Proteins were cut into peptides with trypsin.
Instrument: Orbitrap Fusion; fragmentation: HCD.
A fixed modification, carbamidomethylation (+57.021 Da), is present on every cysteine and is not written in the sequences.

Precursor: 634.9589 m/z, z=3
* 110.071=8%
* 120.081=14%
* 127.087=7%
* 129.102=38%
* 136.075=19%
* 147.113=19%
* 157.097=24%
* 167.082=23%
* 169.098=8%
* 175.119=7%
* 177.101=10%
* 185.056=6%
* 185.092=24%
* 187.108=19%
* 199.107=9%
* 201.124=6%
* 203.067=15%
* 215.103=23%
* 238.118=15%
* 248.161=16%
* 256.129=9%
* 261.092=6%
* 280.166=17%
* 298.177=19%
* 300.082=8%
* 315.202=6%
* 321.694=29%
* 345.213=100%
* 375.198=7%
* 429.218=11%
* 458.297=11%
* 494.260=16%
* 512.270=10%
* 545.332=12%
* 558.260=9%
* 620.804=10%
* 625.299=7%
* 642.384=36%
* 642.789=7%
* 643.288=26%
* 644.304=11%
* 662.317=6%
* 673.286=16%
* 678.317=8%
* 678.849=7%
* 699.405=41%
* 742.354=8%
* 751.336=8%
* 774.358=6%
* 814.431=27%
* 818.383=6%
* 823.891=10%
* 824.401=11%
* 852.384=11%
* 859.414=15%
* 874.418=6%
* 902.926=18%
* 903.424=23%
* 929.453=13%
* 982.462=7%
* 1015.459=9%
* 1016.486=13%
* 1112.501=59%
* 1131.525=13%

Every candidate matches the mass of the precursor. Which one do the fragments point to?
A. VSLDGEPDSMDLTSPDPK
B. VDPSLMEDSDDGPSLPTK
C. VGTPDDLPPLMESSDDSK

The answer is B.

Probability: 0.99
Peaks accounted for: 129.102 [y1-H2O], 147.113 [y1], 187.108 [a2], 215.103 [b2], 248.161 [y2], 280.166 [int(PSL-H2O)], 298.177 [int(PSL)], 321.694 [y6²⁺], 345.213 [y3], 429.218 [int(PSLM)], 458.297 [y4], 494.260 [b5-H2O], 512.270 [b5], 545.332 [y5], 558.260 [int(PSLME)], 625.299 [b6-H2O], 642.384 [y6], 673.286 [int(PSLMED)], 699.405 [y7], 814.431 [y8], 929.453 [y9], 1016.486 [y10], 1131.525 [y11]